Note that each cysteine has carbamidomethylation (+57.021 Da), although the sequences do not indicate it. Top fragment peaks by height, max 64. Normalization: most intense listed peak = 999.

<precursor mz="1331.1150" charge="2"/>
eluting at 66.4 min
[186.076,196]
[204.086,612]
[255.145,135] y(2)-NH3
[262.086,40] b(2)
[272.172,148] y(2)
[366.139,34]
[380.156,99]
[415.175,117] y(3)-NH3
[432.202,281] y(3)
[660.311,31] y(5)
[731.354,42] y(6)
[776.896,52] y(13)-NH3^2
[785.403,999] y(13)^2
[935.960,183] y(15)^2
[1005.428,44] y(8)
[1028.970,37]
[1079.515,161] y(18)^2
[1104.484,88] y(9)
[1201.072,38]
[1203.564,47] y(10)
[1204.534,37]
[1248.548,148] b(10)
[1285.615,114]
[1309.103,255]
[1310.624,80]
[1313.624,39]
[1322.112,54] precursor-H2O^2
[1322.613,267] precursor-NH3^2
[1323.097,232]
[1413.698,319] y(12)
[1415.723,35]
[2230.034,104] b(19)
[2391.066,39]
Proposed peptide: TCLETGEWDRPIVVCNAVECPR
Posterior probability: 0.99
Molecular formula: C111H177N33O37S3
Monoisotopic mass: 2660.2145 Da
Intensity explained: 64%
Bonds covered: 12 of 21
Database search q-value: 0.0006
Measured neutral mass: 2660.215 Da
Order not shown by the fragments: T1-C2, L3-E4, T5-E7, W8-D9, P11-I12, C15-N16, V18-E19, P21-R22

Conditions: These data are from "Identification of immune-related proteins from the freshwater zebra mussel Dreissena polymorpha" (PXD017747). Organism: Dreissena polymorpha. Enzyme used for proteolysis: trypsin. Run on Q Exactive HF.